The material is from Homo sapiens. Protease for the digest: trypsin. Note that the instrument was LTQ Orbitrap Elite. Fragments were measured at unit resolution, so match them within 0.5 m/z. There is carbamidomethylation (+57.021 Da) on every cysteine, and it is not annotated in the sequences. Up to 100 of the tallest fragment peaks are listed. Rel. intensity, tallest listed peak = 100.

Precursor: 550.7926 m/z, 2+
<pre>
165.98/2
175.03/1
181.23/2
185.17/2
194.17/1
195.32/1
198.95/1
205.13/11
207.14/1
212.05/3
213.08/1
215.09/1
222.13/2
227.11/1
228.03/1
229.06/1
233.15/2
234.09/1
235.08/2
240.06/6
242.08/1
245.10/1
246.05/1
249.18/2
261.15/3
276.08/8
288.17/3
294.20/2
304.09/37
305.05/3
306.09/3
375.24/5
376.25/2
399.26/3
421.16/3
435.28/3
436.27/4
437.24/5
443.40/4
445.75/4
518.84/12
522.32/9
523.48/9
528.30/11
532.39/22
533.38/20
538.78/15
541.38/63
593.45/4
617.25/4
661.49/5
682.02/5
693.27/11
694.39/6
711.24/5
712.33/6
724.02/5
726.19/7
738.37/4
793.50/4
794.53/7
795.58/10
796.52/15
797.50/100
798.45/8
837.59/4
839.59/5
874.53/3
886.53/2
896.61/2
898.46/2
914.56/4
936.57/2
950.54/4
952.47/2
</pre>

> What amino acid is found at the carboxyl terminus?
K (lysine).

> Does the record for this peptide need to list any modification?
Yes, this peptide has oxidation on M1 and a SILAC label on K9.

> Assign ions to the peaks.
797.50 [y(6)], 399.26 [y(6)(2+)], 896.61 [y(7)], 205.13 [b(2)], 304.09 [b(3)], 837.59 [b(7)], 950.54 [b(8)], 276.08 [a(3)], 541.38 [parent-H2O(2+)], 798.45 [y(6)+i]

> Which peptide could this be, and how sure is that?
M(+15.99)GVPYCIIK(+4.03)
Posterior probability: 0.95